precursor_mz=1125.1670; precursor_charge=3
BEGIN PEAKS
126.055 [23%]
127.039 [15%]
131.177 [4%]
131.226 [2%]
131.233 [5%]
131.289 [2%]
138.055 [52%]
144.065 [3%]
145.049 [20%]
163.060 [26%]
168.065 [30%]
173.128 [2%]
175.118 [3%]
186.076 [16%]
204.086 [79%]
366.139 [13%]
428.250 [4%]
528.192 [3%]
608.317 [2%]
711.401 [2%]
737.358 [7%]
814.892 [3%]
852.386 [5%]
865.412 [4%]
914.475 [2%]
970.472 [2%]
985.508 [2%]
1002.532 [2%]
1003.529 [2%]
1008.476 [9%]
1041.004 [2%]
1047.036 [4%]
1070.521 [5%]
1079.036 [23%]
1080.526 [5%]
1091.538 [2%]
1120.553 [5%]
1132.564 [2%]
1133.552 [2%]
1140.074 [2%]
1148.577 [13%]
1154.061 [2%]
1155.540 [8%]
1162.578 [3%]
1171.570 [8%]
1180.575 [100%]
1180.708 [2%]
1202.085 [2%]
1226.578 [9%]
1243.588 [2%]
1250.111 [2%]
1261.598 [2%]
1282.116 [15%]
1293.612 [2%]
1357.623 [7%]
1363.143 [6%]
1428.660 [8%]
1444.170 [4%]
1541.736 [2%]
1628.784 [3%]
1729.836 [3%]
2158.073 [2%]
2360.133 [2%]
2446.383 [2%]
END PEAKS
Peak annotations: 1180.575 = Y1++, 204.086 = HexNAc oxonium, 138.055 = HexNAc fragment oxonium, 168.065 = HexNAc-2H2O oxonium, 1079.036 = Y0++, 186.076 = HexNAc-H2O oxonium, 1282.116 = Y2++, 366.139 = HexHexNAc oxonium, 1226.578 = y11, 1008.476 = y9, 1428.660 = y13, 1155.540 = y10, 737.358 = y6, 1357.623 = y12, 1363.143 = Y3++, 852.386 = y7, 1444.170 = Y4++, 428.250 = b4, 865.412 = y16++, 1628.784 = y15, 1729.836 = y16, 528.192 = Hex2HexNAc oxonium, 1162.578 = y11-CH4SO, 814.892 = y15++, 175.118 = y1, 144.065 = HexNAc fragment oxonium, 608.317 = y5, 1541.736 = y14, 711.401 = b7-H2O, 2360.133 = Y1, 985.508 = b10-NH3, 1003.529 = b10 iso1, 914.475 = b9-NH3, 1002.532 = b10, 970.472 = y18-NH3++, 173.128 = a2, 1132.564 = b11-NH3
Best hit: SLN(HexNAc2Hex5)LTSLAMAFGVDEGTM(ox)KR
How sure: 90%
Elemental formula: C137H229N27O66S2; Calculated mass: 3372.4834 Da; Precursor mass error: -1.3 ppm; Cleavages seen: 12 of 19; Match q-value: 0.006; Order not fixed by the main ion series: S1-L4, G12-V13, G16-K19

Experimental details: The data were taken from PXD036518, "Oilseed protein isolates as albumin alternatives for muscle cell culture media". Sample conditions: organism: Brassica napus; material: rapeseed protein isolate; extract: alkaline extraction, acid precipitation, soluble at pH 7.2, ultrafiltration 3 kDa. Digestion protease: trypsin. Spectra were recorded on Orbitrap Exploris 480 using HCD fragmentation.